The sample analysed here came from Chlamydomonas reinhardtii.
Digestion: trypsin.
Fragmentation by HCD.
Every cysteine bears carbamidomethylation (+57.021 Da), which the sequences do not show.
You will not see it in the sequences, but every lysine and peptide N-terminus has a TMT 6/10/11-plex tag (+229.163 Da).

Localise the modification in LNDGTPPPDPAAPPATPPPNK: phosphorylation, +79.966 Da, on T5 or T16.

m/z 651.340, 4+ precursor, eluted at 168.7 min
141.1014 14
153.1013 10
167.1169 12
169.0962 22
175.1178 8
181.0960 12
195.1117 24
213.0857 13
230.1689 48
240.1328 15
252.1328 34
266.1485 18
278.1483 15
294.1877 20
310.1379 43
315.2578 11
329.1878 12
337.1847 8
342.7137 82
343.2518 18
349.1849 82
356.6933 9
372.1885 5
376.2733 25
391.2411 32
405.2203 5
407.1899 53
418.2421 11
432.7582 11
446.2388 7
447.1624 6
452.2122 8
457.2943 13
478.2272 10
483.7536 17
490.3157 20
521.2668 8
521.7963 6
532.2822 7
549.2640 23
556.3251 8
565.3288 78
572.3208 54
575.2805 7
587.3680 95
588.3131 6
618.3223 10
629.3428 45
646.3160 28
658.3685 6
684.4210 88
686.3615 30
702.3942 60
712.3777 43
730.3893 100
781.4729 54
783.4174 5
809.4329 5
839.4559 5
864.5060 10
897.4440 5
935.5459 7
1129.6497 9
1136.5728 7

T16 carries the modification: LNDGTPPPDPAAPPAT[Phospho]PPPNK. When tested against b_5 at 730.3893 and b_9 at 1136.5728, the placement at T16 holds and the placement at T5 does not.

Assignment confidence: confident
Identified fragments: y_1 376.2733, y_2 490.3157, y_3 587.3680, y_3++ 294.1877, y_4 684.4210, y_4++ 342.7137, y_5 781.4729, y_5++ 391.2411, b_1 343.2518, b_2 457.2943, b_3 572.3208, b_4 629.3428, b_5 730.3893, b_9 1136.5728, y_6-H3PO4 864.5060, y_6-H3PO4++ 432.7582, y_7-H3PO4 935.5459, y_9-H3PO4 1129.6497, y_9-H3PO4++ 565.3288, y_15-H3PO4++ 839.4559, b_5-H2O 712.3777, b_6-H2O 809.4329, a_1 315.2578, a_5 702.3942, int(PA-CO) 141.1014, int(PP-CO) 167.1169, int(PA) 169.0962, int(PP) 195.1117, int(PD) 213.0857, int(PAA) 240.1328, int(APP) 266.1485, int(PPD) 310.1379, int(PAAP) 337.1847, int(PPPD) 407.1899, int(PPAT[Phospho]) 447.1624, int(PDPAA) 452.2122, int(PPDPA) 478.2272, int(PPDPAA) 549.2640, int(PPPDPA) 575.2805, whole tag 230.1689